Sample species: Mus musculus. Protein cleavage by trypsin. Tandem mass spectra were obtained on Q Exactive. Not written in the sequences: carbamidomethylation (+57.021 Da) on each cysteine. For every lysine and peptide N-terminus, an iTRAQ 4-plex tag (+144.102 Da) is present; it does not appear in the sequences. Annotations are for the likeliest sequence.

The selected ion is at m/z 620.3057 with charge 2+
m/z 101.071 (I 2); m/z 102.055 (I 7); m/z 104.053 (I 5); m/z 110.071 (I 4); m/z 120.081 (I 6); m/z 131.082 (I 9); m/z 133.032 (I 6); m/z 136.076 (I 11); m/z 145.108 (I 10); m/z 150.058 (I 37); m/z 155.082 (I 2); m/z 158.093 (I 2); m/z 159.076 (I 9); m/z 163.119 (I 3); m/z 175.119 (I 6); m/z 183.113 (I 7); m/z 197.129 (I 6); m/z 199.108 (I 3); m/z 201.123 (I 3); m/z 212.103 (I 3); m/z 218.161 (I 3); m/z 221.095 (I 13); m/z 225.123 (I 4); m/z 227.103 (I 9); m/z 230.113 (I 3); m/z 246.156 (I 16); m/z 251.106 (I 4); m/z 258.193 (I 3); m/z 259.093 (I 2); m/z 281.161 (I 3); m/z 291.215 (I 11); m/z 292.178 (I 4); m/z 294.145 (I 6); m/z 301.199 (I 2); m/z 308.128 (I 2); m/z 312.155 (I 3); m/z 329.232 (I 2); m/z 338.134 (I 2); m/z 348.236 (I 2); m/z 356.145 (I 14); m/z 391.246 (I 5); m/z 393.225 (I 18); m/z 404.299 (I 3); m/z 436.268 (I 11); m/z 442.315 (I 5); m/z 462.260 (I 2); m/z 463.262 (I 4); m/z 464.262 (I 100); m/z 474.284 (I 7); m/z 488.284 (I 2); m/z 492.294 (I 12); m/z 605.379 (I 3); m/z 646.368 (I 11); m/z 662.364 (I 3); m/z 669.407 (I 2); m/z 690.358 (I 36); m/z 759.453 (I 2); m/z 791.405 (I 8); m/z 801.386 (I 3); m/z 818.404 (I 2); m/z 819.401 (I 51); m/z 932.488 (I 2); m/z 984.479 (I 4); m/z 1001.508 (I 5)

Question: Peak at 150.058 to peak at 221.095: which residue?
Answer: The peaks are 71.037 apart, matching alanine (A) with residue mass 71.037.

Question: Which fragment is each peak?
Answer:
mz,ion
102.055,Imm-E
104.053,Imm-M
120.081,Imm-F
131.082,int. SA-CO
145.108,tag ion
150.058,y1
159.076,int. SA
183.113,int. IS-H2O
199.108,int. PE-CO
201.123,int. IS
218.161,a1
221.095,y2
227.103,int. PE
246.156,b1
259.093,int. EE
308.128,y3
338.134,int. PEE-H2O
356.145,int. PEE
393.225,b2
436.268,a3
464.262,b3
662.364,a5
690.358,b5
791.405,a6
801.386,b6-H2O
819.401,b6
932.488,b7
1001.508,b8-H2O

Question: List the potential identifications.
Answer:
- TFAPEEISAM	0.99

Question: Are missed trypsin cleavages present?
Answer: It has none.

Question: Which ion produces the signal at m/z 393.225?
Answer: m/z 393.225: b2, the first 2 residues (TF), charge 1+.

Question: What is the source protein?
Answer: Endoplasmic reticulum chaperone BiP (Hspa5, P20029), residues 140 to 149.

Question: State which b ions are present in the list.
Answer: b1, b2, b3, b5, b6 and b7.